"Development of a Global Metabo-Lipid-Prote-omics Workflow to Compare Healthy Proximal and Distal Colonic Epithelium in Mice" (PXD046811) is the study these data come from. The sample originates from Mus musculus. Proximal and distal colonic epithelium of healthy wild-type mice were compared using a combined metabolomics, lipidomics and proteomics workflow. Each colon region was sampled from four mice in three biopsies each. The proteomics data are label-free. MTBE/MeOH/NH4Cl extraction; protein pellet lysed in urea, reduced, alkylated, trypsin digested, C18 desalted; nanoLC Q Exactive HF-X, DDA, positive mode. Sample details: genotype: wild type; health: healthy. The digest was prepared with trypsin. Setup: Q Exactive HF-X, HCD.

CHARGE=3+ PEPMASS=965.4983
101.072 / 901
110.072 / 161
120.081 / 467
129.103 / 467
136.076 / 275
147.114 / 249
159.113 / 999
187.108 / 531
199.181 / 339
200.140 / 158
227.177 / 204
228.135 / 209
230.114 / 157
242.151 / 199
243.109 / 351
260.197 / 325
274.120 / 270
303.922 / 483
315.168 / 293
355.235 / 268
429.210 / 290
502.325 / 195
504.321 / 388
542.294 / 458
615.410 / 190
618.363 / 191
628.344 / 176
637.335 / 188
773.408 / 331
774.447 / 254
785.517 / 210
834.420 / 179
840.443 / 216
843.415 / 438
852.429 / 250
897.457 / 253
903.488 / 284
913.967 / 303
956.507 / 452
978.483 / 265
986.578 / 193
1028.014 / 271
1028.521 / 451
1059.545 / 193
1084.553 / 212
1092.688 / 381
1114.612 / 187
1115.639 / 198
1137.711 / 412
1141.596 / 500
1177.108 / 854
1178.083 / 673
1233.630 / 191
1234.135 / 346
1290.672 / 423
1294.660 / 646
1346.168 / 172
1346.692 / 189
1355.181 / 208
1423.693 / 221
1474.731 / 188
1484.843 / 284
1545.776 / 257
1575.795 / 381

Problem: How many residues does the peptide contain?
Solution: The peptide is 26 residues long.

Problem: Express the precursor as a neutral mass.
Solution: From (m/z − 1.00728) × 3 we get 2893.473 Da.

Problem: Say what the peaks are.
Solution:
147.114: y1 +K
260.197: y2 +I
504.321: y4 +PF
618.363: y5 +N
774.447: y7 +GV
903.488: y8 +E
1294.660: y11 +PYM
1423.693: y12 +E
913.967: y16²⁺
978.483: y17²⁺ +E
1028.014: y18²⁺ +V
1084.553: y19²⁺ +L
1141.596: y20²⁺ +N
1177.108: y21²⁺ +A
1233.630: y22²⁺ +L
1290.672: y23²⁺ +N
187.108: b2 +SV
315.168: b3 +Q
429.210: b4 +N
542.294: b5 +L
840.443: b8 +ANL
129.103: y1-H2O
1346.168: y24-NH3²⁺
159.113: a2
200.140: internal AK
228.135: internal VQ
243.109: internal QN
101.072: imm. Q
120.081: imm. F
136.076: imm. Y
1028.521: y18²⁺ 13C
1234.135: y22²⁺ 13C

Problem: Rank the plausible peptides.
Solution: SVQNLANLVEFGAKEPYMEGVNPFIK (0.99)
Probable second peptide in the scan: LLQTDDEEEAGLLELLK, 2+, precursor 965.01. Ions: b2 227.177, b3 355.235, y4 502.325, y5 615.410, y7 785.517